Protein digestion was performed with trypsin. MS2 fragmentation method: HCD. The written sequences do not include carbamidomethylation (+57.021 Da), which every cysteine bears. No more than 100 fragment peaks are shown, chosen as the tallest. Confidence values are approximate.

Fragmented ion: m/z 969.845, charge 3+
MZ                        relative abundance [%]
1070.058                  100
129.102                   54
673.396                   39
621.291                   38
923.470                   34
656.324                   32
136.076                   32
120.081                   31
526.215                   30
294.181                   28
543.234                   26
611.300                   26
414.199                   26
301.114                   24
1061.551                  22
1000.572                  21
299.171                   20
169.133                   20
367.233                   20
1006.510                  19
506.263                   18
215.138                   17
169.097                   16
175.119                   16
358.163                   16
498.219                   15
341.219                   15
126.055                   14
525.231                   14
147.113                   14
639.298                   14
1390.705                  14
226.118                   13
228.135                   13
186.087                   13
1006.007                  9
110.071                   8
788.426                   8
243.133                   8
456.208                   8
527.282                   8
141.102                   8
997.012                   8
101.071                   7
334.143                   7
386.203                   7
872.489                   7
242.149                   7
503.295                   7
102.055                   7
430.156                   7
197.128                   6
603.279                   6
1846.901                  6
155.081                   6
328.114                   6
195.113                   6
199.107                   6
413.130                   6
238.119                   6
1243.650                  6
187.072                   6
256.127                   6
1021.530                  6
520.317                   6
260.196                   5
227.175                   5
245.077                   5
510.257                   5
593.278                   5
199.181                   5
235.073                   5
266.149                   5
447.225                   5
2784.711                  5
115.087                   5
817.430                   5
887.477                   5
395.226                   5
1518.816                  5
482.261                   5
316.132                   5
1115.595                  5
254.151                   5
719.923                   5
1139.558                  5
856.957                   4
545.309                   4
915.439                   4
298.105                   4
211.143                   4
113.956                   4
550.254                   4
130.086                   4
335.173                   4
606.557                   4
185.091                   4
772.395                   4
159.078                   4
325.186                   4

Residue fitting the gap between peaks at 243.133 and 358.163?
Gap 115.030: aspartate (D), residue mass 115.027.

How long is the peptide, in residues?
Its length is 26 residues.

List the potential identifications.
IEDANLIPPVPDDKFQDLVDAVRAEK
Reliability: high, 99%

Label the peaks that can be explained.
- y19++, 1070.058
- y1-H2O, 129.102
- y6, 673.396
- internal-PPVPDD, 621.291
- y16++, 923.470
- b6, 656.324
- Imm-F, 120.081
- b5-NH3, 526.215
- internal-PPV, 294.181
- b5, 543.234
- internal-DANL, 414.199
- internal-DAN, 301.114
- y19-NH3++, 1061.551
- y9, 1000.572
- internal-ANL, 299.171
- internal-PPVPD, 506.263
- a2, 215.138
- b3, 358.163
- internal-NLI, 341.219
- b5-H2O, 525.231
- y1, 147.113
- b6-NH3, 639.298
- y12, 1390.705
- y7, 788.426
- b2, 243.133
- internal-PDDK, 456.208
- Imm-Q, 101.071
- y7-NH3++, 386.203
- y4, 503.295
- Imm-E, 102.055
- internal-EDAN, 430.156
- internal-PDDKF, 603.279
- internal-PDD, 328.114
- y11, 1243.650
- y18++, 1021.530
- y14++, 817.430
- y13, 1518.816
- y10, 1115.595
- y1-NH3, 130.086